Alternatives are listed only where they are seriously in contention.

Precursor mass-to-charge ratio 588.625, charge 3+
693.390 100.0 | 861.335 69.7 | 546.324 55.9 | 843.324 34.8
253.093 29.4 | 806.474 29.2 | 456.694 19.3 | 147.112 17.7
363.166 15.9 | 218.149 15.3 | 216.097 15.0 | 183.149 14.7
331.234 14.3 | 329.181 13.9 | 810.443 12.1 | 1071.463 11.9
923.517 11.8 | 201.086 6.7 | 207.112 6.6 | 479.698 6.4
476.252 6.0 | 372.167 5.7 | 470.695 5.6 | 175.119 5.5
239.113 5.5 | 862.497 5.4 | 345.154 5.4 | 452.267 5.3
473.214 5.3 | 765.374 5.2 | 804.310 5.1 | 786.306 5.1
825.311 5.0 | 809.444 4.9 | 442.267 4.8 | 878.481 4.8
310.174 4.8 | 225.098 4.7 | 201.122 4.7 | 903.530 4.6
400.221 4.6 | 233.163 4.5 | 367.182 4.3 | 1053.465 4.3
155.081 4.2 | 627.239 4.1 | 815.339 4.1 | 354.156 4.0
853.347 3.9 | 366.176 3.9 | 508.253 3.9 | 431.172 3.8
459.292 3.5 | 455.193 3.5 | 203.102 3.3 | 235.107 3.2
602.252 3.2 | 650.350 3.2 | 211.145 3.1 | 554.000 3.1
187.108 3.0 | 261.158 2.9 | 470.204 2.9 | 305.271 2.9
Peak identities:
147.112  y1 +K
218.149  y2 +A
331.234  y3 +L
459.292  y4 +Q
546.324  y5 +S
693.390  y6 +F
806.474  y7 +L
903.530  y8 +P
452.267  y8++
765.374  y14++
235.107  b2 +FS
372.167  b3 +H
473.214  b4 +T
602.252  b5 +E
804.310  b7 +SD
861.335  b8 +G
431.172  b8++
479.698  b9++ +P
1071.463  b10 +L
201.122  y2-NH3
442.267  y4-NH3
354.156  b3-H2O
786.306  b7-H2O
843.324  b8-H2O
470.695  b9-H2O++
1053.465  b10-H2O
207.112  a2
155.081  internal-GP
183.149  internal-PL-CO
211.145  internal-PL
216.097  internal-SQ
225.098  internal-SH
233.163  internal-LF-CO
239.113  internal-HT
261.158  internal-LF
329.181  internal-SQL
345.154  internal-FSQ-H2O
363.166  internal-FSQ
400.221  internal-SQLA
476.252  internal-LFSQ
Putative peptide: FSHTESDGPLFSQLAK
Conf.: almost certain, 99%
Formula: C79H118N20O26; Monoisotopic mass: 1762.8526 Da; Share of listed intensity explained: 77%; Backbone bonds with an ion: 13 of 15; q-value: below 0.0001; Protein match: Putative adenylate cyclase (cyaA10, Q6MJU7); Residues the ladder does not order: F1-S2, S6-D7

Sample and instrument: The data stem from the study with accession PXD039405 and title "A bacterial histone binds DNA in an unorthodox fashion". Digestion enzyme: trypsin. The experiment used HCD for fragmentation.